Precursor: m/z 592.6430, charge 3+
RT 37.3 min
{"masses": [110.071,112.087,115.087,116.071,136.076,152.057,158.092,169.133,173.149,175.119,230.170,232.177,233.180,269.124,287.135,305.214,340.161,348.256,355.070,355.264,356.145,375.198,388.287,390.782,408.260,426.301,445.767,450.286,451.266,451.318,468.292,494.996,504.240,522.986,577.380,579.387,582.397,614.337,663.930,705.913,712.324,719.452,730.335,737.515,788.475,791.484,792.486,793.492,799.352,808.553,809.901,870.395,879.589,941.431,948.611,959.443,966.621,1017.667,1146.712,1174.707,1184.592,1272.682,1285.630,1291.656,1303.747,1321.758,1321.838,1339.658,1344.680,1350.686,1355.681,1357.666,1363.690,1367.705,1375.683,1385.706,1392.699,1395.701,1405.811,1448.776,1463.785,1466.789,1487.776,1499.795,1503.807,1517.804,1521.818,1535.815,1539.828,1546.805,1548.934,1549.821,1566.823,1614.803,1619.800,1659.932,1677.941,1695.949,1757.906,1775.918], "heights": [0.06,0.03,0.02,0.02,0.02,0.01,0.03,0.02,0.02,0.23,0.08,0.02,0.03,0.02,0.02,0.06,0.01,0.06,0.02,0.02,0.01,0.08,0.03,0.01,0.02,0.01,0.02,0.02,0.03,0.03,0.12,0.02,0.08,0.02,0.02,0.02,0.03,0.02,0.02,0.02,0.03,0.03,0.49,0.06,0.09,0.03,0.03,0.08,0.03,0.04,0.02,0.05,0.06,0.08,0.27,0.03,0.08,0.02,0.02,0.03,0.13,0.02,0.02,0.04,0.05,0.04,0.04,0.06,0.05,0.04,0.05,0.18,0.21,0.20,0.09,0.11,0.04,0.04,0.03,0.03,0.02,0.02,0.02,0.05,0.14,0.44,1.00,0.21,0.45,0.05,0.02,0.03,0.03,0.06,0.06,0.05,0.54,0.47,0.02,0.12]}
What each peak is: y1 +R 175.119, y3 +AE 375.198, y4 +E 504.240, y6 +PE 730.335, b1 +[+304.2071]-K[+304.2071] 737.515, b2 +A 808.553, b3 +A 879.589, b6 +S[+79.9663]PE 1272.682, y1-17 158.092, y2-17 287.135, y6-18 712.324, y7-98 799.352, y8-98 870.395, y9-98 941.431, b4-98 948.611, b6-98 1174.707, b7-98 1303.747, prec 1775.918, PEE internal 356.145, imm. R-17 112.087, intact tag 305.214
Peptide call: [+304.2071]-K[+304.2071]AAS[+79.9663]PEEAER
Confidence in the match: very high, 99%
Error: -2.3 ppm
Bonds covered: 7 of 9
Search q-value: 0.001
Protein: von Hippel-Lindau disease tumor suppressor (Vhl, Q64259)
Position in protein: 4-13
Species: Rattus norvegicus
Observed mass: 1774.907 Da
Order taken from the database: P5-E6, A8-E9

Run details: Origin (species): Rattus norvegicus. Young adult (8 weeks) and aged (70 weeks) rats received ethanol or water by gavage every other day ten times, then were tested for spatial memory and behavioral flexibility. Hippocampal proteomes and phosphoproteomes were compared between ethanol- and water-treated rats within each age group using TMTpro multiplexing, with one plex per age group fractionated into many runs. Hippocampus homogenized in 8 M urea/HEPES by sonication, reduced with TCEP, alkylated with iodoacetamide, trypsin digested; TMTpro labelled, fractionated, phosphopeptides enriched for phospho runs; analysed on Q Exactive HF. Protease: trypsin. Instrument for these spectra: Q Exactive HF.